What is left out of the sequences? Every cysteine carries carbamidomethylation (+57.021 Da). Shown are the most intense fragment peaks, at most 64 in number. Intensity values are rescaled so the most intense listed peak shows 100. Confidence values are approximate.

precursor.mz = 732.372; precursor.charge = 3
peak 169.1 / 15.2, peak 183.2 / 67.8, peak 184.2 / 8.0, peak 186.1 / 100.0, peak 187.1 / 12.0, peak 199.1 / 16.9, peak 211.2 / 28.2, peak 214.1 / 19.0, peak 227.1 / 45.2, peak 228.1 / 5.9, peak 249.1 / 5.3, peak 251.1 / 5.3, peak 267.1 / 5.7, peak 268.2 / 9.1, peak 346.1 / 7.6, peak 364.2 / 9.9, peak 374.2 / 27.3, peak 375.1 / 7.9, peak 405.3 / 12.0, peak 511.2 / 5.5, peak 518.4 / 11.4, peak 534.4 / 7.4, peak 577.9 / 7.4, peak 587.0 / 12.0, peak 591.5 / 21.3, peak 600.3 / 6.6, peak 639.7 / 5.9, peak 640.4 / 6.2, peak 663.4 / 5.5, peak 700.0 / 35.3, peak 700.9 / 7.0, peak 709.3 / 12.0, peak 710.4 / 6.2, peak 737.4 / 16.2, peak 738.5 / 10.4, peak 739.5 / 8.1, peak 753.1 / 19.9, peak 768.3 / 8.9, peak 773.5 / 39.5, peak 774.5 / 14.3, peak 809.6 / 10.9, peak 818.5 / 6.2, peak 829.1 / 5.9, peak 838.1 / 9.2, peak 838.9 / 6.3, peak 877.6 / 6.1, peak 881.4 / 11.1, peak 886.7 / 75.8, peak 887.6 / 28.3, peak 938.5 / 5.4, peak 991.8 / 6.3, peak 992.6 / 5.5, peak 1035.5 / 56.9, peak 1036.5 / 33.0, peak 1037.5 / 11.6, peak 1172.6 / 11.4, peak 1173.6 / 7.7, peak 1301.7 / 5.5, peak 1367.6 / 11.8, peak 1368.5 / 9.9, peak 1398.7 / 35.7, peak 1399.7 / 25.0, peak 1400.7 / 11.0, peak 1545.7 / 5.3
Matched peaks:
268.2: y(2) +LK[Label:13C(6)15N(2)]
405.3: y(3) +H
534.4: y(4) +E
663.4: y(5) +E
938.5: y(7) +FQ
1035.5: y(8) +P
518.4: y(8)²⁺
1172.6: y(9) +H
587.0: y(9)²⁺
1301.7: y(10) +E
1398.7: y(11) +P
700.0: y(11)²⁺
1545.7: y(12) +F
773.5: y(12)²⁺
838.1: y(13)²⁺ +E
886.7: y(14)²⁺ +P
591.5: y(14)³⁺
991.8: y(16)²⁺ +PL
214.1: b(2) +NV
251.1: y(2)-NH3
577.9: y(9)-H2O²⁺
829.1: y(13)-H2O²⁺
186.1: a(2)
1036.5: y(8) iso1
1173.6: y(9) iso1
1399.7: y(11) iso1
Match: NVPLPEFPEHPFQEEHLK[Label:13C(6)15N(2)] (99%)
Calculated mass: 2194.0939 Da; Intensity explained: 53%; Bond coverage: 13 of 17; Protein's organism: Homo sapiens; Order taken from the database: N1-V2, P3-L4, F12-Q13, L17-K18

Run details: The sample comes from Homo sapiens. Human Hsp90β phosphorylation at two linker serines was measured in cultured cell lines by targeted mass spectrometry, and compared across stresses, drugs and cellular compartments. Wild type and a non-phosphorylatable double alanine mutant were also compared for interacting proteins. Acquisition instrument: Orbitrap Fusion. The fragment scans are low resolution (about ±0.5 m/z).